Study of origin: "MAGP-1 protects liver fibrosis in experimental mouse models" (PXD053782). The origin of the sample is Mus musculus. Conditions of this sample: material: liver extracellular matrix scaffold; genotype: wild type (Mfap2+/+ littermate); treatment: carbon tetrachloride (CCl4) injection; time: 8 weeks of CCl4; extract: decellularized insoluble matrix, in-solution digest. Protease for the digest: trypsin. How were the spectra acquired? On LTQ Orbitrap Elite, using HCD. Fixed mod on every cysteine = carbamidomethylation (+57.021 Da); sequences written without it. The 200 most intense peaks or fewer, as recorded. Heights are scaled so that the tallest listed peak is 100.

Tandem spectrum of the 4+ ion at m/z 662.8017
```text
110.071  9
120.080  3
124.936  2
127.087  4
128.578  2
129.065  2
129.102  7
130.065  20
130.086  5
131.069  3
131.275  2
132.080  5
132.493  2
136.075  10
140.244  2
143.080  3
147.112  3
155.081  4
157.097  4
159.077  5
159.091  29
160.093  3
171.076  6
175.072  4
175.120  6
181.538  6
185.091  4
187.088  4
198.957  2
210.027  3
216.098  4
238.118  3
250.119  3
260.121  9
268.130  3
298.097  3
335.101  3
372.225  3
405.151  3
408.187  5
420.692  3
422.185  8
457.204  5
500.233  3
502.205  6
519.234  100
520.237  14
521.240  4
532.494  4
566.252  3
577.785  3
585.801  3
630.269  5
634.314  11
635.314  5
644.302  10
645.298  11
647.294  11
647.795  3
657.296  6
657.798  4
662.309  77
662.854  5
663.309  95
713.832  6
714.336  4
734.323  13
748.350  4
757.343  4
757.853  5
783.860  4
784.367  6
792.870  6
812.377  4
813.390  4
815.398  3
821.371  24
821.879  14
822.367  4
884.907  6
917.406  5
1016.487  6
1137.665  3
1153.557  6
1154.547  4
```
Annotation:
ion	m/z
y1	175.120
y3	422.185
y4	519.234
y5	647.294
y6	734.323
y7	821.371
b3	260.121
b9	917.406
b10	1016.487
b11	1153.557
b12^2+	657.296
b13^2+	713.832
b14^2+	757.343
b15^2+	792.870
y3-17	405.151
y4-17	502.205
y5-17	630.269
b2-18	185.091
b10-17^2+	500.233
b14-18^2+	748.350
b15-18^2+	783.860
b15-17^2+	784.367
b16-18^2+	812.377
int(AG)	129.065
int(TG)	159.077
int(SS)	175.072
int(SQ)	216.098
int(HC)	298.097
imm(H)	110.071
imm(W)	159.091
imm(W) iso1	160.093
y4 iso1	520.237
y4 iso2	521.240
b12^2+ iso1	657.798
b13^2+ iso1	714.336
y7 iso1	822.367
Call: TTGGKDEEVVHCLSAGWSSQPSCR
Confidence in the match: secure
Molecular formula: C108H170N34O40S2
Theoretical neutral mass: 2647.1755 Da
Backbone bonds with an ion: 14 of 23
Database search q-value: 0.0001
Taxon: Mus musculus
Precursor neutral mass: 2647.178 Da